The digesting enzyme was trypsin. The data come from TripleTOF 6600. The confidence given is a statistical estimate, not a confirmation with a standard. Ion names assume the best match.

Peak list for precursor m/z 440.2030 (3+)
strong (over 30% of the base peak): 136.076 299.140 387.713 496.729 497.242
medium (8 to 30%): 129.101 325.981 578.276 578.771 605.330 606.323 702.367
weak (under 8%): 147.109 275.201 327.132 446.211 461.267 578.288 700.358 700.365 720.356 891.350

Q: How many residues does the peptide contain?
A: Residue count: 12.

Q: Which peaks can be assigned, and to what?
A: 129.101 = y1-H2O; 136.076 = immonium Y; 147.109 = y1; 275.201 = y2; 299.140 = a2; 327.132 = b2; 446.211 = y9 2+; 461.267 = y4; 496.729 = y10 2+; 578.276 = y11 2+; 578.771 = y11 2+ isotope; 605.330 = y6; 606.323 = y6 isotope; 702.367 = y7-H2O; 720.356 = y7

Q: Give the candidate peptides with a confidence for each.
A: YYTGNDGSADKK
How sure: confident

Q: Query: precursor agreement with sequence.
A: Calculated m/z 440.2018 implies an error of +2.6 ppm.

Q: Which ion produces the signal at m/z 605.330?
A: Ion: y6. m/z: 605.330. Corresponds to the last 6 residues (GSADKK), charge 1+.